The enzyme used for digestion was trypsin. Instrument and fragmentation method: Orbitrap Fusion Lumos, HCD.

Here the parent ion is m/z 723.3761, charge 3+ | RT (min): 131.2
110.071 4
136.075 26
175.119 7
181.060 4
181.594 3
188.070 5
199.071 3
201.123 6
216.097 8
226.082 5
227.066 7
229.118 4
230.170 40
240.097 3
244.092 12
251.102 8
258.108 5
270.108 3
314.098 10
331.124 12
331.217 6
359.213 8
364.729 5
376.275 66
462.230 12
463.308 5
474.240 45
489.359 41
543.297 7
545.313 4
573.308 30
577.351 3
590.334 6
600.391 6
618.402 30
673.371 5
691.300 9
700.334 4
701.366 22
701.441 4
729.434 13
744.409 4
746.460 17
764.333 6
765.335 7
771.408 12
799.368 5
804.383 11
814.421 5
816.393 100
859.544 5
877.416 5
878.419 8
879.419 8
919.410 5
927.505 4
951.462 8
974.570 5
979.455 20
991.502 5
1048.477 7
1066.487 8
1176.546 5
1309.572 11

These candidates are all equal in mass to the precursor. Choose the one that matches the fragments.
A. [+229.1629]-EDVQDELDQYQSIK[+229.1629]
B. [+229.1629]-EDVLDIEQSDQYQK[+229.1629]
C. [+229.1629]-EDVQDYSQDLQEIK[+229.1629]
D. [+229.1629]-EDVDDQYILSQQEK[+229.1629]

C: [+229.1629]-EDVQDYSQDLQEIK[+229.1629]. b and y ions matched to peaks: 7 for A, 4 for B, 14 for C and 4 for D.

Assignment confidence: 99%
Identified fragments:
136.075: immonium Y
201.123: internal DL-CO
216.097: internal SQ
229.118: internal DL
230.170: cleaved tag
240.097: internal QE-H2O
244.092: internal QD
251.102: internal YS
258.108: internal QE
331.124: internal SQD
331.217: a1
359.213: b1
364.729: y4-H2O²⁺
376.275: y1
474.240: b2
489.359: y2
545.313: a3
573.308: b3
600.391: y3-H2O
618.402: y3
673.371: a4
701.366: b4
729.434: y4-NH3
746.460: y4
799.368: b5-NH3
816.393: b5
859.544: y5
951.462: a6
974.570: y6
979.455: b6
1048.477: b7-H2O
1066.487: b7
1176.546: b8-H2O
1309.572: b9